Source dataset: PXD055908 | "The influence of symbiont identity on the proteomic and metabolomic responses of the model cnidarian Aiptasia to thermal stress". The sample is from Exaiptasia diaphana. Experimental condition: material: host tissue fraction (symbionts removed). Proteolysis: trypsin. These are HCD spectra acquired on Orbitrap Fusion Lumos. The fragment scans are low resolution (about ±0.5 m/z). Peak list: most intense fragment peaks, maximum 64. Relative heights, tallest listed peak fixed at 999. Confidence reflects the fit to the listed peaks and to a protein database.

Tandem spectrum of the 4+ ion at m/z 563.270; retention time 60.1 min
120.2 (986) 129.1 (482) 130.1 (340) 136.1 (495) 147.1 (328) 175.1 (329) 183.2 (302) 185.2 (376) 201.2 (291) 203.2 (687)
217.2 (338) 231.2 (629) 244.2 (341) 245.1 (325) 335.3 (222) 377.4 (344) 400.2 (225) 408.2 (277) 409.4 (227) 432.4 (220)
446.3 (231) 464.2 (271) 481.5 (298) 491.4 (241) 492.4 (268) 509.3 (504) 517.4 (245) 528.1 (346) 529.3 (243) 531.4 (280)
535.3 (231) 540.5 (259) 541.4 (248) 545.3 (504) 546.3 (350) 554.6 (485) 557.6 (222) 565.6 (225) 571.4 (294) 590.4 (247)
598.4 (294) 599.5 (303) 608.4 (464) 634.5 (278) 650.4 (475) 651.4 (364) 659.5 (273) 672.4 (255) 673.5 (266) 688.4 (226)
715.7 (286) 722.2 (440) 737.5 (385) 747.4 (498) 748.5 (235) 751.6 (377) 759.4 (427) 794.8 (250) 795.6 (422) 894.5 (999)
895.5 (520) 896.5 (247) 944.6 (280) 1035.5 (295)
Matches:
  EHQNVEAPFYYLAQEFHK	0.99
Modifications: none
Molecular formula: C105H144N26O30
Calculated monoisotopic mass: 2249.0542 Da
Bond coverage: 8 of 17
Neutral mass: 2249.051 Da
Residues whose order the peaks leave open: E1-N4, V5-E6, F9-Y10, Y11-L12, Q14-H17
Matched peaks:
120.2,imm(F)
509.3,b4
136.1,imm(Y)
129.1,y1-H2O
608.4,b5 or b10^2
722.2,y11^2
759.4,y6
737.5,b6
147.1,y1
1035.5,y8
673.5,y10^2
590.4,b5-H2O
491.4,b4-H2O
688.4,y5